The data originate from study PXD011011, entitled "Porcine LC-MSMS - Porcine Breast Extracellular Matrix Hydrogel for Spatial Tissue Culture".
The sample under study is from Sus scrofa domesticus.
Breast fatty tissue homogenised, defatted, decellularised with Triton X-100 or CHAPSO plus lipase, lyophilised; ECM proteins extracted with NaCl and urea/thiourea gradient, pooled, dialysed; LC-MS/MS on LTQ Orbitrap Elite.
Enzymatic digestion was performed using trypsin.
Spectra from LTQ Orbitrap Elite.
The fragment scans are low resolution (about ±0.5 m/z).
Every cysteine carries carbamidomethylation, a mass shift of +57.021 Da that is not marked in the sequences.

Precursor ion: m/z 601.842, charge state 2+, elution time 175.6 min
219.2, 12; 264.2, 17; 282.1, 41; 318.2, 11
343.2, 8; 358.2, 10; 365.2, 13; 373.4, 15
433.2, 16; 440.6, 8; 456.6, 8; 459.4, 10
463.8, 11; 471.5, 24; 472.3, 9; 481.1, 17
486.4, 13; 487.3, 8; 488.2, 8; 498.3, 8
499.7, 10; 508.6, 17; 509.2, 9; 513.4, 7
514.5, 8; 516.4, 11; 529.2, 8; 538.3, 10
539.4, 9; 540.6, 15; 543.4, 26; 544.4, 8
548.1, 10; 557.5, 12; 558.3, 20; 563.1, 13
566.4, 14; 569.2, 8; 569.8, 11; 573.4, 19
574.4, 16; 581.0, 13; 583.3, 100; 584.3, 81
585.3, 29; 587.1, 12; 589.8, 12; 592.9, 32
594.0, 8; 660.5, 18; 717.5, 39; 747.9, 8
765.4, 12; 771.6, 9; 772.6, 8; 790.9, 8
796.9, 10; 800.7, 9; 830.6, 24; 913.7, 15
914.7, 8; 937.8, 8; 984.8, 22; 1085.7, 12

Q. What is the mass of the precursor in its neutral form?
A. In daltons, 1201.669, from (m/z − 1.00728) × 2.

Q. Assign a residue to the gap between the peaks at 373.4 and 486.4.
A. A gap of 113.0 fits leucine or isoleucine (L/I), residue mass 113.1.

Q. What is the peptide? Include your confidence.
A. SVWIGGSILASL (prob. 99%)

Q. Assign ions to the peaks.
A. 219.2 = y2 +SL, 516.4 = y5 +ILA, 660.5 = y7 +GS, 717.5 = y8 +G, 830.6 = y9 +I, 373.4 = b3 +SVW, 486.4 = b4 +I, 543.4 = b5 +G, 913.7 = b9, 984.8 = b10 +A, 592.9 = p-H2O++, 544.4 = b5 iso1, 914.7 = b9 iso1